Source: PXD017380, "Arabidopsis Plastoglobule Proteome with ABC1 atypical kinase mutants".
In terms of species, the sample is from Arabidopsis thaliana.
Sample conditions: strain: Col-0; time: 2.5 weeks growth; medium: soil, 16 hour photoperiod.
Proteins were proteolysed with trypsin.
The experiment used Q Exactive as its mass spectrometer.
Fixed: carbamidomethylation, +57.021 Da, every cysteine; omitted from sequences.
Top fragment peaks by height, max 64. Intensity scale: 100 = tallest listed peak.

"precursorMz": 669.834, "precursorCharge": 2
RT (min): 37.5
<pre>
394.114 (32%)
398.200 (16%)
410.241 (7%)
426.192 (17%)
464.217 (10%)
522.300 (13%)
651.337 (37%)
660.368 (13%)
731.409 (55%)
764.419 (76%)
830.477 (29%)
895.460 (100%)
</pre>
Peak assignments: 522.300 [y4]; 651.337 [y5]; 764.419 [y6]; 895.460 [y7]; 426.192 [b4-H2O]
Ranked matches:
1. ESNLMLEEFVK | 90%
PTMs: none
Elemental formula: C59H95N13O20S
Monoisotopic mass: 1337.6537 Da
Matched intensity: 60%
Observed mass: 1337.653 Da
Order taken from the database: E1-L4, E8-K11